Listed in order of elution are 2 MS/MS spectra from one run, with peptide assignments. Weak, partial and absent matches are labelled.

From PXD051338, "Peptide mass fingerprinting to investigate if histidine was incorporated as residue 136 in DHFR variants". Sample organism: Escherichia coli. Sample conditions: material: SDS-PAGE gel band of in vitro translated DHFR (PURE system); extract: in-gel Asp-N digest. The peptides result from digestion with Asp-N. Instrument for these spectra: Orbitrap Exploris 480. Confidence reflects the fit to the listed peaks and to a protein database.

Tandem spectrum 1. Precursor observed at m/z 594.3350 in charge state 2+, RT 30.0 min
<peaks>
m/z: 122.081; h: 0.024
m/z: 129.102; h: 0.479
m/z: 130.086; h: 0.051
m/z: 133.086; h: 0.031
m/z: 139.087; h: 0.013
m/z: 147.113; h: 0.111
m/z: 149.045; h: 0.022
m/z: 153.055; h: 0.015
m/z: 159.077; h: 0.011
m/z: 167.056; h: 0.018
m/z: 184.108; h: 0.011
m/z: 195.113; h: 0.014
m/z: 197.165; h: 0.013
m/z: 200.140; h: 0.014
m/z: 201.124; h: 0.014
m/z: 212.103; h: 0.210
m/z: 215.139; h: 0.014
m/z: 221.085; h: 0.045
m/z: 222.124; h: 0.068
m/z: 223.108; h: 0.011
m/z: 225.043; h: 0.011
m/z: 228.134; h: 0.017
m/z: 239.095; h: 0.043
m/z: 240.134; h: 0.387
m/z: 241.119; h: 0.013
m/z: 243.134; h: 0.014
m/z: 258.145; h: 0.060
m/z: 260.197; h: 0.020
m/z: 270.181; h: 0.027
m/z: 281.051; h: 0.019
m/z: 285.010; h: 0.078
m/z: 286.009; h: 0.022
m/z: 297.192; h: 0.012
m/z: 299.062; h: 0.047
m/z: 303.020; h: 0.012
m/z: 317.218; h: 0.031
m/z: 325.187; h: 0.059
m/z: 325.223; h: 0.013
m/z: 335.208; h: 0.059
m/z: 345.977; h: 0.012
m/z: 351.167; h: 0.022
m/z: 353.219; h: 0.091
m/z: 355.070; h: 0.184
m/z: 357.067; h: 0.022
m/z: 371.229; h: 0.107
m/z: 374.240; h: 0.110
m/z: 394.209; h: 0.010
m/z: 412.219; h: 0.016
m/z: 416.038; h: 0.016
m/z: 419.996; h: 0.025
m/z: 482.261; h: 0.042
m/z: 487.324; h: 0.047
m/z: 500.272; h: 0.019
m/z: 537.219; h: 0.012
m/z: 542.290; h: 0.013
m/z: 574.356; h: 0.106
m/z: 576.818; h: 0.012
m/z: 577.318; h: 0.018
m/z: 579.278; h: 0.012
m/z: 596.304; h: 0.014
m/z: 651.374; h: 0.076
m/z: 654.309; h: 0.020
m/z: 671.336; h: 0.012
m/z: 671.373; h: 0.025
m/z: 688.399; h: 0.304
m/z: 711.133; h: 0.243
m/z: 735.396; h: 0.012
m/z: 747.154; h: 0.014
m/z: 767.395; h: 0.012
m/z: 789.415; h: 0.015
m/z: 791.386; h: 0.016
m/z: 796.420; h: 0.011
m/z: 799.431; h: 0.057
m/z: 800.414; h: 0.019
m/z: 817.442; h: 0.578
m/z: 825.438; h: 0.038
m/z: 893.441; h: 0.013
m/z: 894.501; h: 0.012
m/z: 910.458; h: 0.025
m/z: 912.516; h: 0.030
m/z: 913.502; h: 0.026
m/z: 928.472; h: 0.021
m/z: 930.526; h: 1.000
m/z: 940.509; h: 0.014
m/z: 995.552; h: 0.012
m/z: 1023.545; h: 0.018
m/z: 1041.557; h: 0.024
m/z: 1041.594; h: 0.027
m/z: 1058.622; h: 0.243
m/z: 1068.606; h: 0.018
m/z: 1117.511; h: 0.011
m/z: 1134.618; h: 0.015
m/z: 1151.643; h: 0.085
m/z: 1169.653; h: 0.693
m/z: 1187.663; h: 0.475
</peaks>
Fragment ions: 129.10: y(1)-18; 130.09: y(1)-17; 147.11: y(1); 201.12: SL internal; 215.14: LE-28 internal; 228.13: LGG internal; 240.13: b(2)-18; 241.12: b(2)-17; 243.13: LE internal; 258.15: b(2); 260.20: y(2); 317.22: y(3); 353.22: b(3)-18; 371.23: b(3); 374.24: y(4); 482.26: b(4)-18; 487.32: y(5); 500.27: b(4); 574.36: y(6); 596.30: b(5)-18; 671.37: y(7)-17; 688.40: y(7); 796.42: b(7)-18; 799.43: y(8)-18; 800.41: y(8)-17; 817.44: y(8); 910.46: b(9)-18; 912.52: y(9)-18; 913.50: y(9)-17; 928.47: b(9); 930.53: y(9); 1023.55: b(10)-18; 1041.56: b(10); 1041.59: y(10)-17; 1058.62: y(10); 1187.66: precursor
Best match: EKLENSLGGIK (99%)
Formula: C51H90N14O18
Intensity explained: 64%

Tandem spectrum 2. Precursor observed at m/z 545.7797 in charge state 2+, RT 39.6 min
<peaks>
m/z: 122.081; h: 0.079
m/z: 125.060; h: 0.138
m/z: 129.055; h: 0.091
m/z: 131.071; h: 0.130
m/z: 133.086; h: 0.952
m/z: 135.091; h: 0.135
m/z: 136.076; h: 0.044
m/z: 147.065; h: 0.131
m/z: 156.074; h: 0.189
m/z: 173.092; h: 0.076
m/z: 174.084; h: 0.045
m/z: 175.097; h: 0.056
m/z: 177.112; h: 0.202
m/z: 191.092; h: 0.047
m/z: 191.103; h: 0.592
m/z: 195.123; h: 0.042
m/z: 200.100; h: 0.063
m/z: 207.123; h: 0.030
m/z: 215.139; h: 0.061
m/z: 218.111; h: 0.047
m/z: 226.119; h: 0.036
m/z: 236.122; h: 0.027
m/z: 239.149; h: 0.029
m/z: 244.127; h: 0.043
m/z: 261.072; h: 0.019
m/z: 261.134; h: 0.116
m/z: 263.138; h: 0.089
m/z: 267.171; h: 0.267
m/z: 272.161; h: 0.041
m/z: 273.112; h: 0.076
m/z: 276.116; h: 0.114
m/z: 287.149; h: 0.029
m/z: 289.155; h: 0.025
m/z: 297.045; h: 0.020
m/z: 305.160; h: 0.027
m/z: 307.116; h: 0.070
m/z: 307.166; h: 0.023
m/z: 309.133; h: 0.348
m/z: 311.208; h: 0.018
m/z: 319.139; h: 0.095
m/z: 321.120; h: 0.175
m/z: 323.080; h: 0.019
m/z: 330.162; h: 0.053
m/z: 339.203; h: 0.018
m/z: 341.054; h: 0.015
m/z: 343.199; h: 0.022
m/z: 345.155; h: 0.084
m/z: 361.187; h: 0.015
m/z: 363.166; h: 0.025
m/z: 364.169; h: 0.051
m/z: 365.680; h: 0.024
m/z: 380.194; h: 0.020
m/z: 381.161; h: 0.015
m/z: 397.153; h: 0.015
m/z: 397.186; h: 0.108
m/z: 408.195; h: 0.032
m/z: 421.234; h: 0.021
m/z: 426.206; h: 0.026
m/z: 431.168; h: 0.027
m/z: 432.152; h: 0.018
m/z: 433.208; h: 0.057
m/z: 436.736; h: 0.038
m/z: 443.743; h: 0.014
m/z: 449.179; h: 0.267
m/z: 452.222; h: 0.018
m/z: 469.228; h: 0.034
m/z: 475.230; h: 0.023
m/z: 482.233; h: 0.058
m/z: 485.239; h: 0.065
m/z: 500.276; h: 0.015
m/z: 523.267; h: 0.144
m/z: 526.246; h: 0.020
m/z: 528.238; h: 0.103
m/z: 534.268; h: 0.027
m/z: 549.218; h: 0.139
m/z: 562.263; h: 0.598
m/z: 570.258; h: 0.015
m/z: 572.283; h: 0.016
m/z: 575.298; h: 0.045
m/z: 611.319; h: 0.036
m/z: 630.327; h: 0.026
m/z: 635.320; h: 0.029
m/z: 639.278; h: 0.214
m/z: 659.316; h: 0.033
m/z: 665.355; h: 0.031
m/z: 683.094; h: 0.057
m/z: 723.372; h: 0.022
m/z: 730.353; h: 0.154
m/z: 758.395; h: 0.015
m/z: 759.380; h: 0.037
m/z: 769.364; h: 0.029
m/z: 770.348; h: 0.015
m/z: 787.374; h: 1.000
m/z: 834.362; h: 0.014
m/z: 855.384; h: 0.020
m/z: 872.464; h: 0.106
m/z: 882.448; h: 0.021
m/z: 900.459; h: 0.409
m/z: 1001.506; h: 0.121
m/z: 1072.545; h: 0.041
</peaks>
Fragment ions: no assignments
Best match: no peptide assigned